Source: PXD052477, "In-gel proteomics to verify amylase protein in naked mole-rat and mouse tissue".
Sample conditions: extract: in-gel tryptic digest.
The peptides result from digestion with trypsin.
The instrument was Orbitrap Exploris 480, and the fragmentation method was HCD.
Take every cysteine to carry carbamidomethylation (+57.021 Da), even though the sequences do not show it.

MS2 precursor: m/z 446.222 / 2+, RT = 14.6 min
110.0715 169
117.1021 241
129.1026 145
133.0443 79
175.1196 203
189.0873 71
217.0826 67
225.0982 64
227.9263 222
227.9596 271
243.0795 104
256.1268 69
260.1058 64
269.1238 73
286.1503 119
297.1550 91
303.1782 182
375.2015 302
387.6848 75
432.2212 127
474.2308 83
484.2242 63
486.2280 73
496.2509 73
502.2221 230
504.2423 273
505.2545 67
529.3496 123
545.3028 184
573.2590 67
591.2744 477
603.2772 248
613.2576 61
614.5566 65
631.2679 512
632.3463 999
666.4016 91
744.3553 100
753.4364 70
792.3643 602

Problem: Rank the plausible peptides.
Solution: VCSLEQR
Assignment confidence: 0.99

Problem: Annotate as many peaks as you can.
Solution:
y1 +R: 175.1196
y2 +Q: 303.1782
y3 +E: 432.2212
y4 +L: 545.3028
y5 +S: 632.3463
y6 +C: 792.3643
b2 +VC: 260.1058
y2-NH3: 286.1503
y6-H2O^2: 387.6848
Imm-C(cam): 133.0443
Likely also present: ERSEELSEAER, charge 3, m/z 445.54; its peaks: y3 375.2015, y4 504.2423, y5 591.2744, b5 631.2679, b6 744.3553